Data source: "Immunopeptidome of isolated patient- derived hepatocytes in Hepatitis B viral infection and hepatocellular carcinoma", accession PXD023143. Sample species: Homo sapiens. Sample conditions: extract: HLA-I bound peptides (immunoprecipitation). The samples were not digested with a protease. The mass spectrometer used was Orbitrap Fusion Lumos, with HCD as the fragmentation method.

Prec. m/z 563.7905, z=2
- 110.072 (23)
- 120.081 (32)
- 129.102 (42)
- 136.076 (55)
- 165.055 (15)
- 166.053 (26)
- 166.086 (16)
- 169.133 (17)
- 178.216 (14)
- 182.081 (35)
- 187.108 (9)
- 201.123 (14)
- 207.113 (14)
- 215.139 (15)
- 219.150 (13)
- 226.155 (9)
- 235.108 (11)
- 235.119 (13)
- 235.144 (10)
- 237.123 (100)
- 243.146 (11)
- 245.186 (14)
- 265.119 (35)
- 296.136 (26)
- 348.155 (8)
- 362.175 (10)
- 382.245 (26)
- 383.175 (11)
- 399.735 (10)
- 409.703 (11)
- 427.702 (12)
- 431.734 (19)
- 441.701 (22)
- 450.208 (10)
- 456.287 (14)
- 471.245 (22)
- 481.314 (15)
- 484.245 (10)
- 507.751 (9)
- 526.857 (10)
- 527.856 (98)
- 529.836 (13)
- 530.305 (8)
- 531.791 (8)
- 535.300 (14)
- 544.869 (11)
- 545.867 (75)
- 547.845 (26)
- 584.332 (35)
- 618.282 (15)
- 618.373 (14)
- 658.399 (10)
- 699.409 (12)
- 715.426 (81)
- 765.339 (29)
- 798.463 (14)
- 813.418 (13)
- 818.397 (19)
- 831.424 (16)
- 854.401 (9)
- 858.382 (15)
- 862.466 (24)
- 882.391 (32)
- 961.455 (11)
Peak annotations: y(2) +IL = 245.186 | y(3) +H = 382.245 | y(4) +V = 481.314 | y(5) +H = 618.373 | y(6) +P = 715.426 | y(7) +M(+15.99) = 862.466 | y(7) 2+ = 431.734 | b(2) +TY = 265.119 | b(7) = 882.391 | b(7) 2+ = 441.701 | y(7)-CH4SO = 798.463 | y(7)-CH4SO 2+ = 399.735 | b(3)-CH4SO = 348.155 | b(7)-CH4SO = 818.397 | a(2) = 237.123 | a(7) = 854.401 | precursor-CH4SO 2+ = 531.791 | internal PHVH = 471.245 | internal PHVHI = 584.332 | imm H = 110.072 | imm Y = 136.076
Candidates:
1) TYM(+15.99)PHVHIL | 0.99
Formula: C52H79N13O13S | Monoisotopic mass: 1125.5641 Da | Explained intensity: 42% | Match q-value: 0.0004 | Source protein: F-box only protein 38 (FBXO38, Q6PIJ6) | Residues: 157-165